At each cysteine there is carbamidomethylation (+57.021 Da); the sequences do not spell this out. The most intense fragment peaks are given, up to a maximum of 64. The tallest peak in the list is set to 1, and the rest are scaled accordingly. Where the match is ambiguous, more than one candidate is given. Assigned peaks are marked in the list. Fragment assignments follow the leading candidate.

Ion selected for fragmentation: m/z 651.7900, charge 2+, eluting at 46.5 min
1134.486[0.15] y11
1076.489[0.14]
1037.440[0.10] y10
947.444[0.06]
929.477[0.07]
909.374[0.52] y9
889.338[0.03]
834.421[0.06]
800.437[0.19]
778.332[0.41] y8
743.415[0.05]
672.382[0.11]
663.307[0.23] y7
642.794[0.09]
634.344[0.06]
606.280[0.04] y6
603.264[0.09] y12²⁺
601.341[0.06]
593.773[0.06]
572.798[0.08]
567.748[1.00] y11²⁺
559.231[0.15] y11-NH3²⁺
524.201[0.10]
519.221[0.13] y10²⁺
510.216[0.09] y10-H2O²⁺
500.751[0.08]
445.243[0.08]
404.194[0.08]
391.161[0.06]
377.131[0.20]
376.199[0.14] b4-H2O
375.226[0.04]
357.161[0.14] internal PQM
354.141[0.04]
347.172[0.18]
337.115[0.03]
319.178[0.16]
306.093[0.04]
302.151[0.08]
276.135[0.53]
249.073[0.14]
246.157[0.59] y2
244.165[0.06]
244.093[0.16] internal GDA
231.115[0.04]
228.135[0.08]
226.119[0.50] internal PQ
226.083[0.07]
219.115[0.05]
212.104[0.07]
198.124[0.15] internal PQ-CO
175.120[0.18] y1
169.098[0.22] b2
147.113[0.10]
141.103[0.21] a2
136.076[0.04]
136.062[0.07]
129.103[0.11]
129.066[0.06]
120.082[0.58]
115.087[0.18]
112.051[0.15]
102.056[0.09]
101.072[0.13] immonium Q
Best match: PAPQMN[+0.9840]GSTGDAR [99%]
Modifications: deamidation on N6
Theoretical neutral mass: 1301.5670 Da
Share of listed intensity explained: 53%
Bond coverage: 9 of 12
Measured neutral mass: 1301.565 Da
Residues the ladder does not order: S8-D11

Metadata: Origin (species): Homo sapiens. Sample details: material: cells; extract: HLA class I bound peptides (immunoprecipitation); fraction: SCX fraction 1. The fragmentation method was HCD.